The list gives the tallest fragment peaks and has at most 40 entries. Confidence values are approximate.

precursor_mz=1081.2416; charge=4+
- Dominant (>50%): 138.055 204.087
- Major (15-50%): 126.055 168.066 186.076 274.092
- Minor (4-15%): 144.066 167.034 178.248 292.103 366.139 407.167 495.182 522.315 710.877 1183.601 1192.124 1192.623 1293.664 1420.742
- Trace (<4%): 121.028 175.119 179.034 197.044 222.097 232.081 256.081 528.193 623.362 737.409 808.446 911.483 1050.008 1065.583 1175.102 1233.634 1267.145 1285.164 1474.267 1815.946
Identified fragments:
y1 +R 175.119
y4 +PHL 522.315
y5 +T 623.362
y6 +N 737.409
y7 +A 808.446
y10 +GSL 1065.583
HexNAc fragment oxonium 138.055
HexNAc fragment oxonium 144.066
HexNAc-2H2O oxonium 168.066
HexNAc-H2O oxonium 186.076
HexNAc oxonium 204.087
NeuAc-H2O oxonium 274.092
NeuAc oxonium 292.103
HexHexNAc oxonium 366.139
Hex2HexNAc oxonium 528.193
Y0++ 1192.124
Y1++ 1293.664
Y0++ isotope 1192.623
Best match: LGLSFNSISAVDN[Glycan:HexNAc5Hex3Fuc1NeuAc1]GSLANTPHLR
Certainty: 90%
PTMs: an N-glycan of composition HexNAc5Hex3Fuc1NeuAc1 on N13
Explained intensity: 72%
Source protein: Decorin (DCN, P07585)
Location: 250-272
Taxon: Homo sapiens

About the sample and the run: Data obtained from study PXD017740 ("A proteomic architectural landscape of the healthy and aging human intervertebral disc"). The material is from Homo sapiens. Cleaved with trypsin. Which instrument and fragmentation? Orbitrap Fusion Lumos and HCD.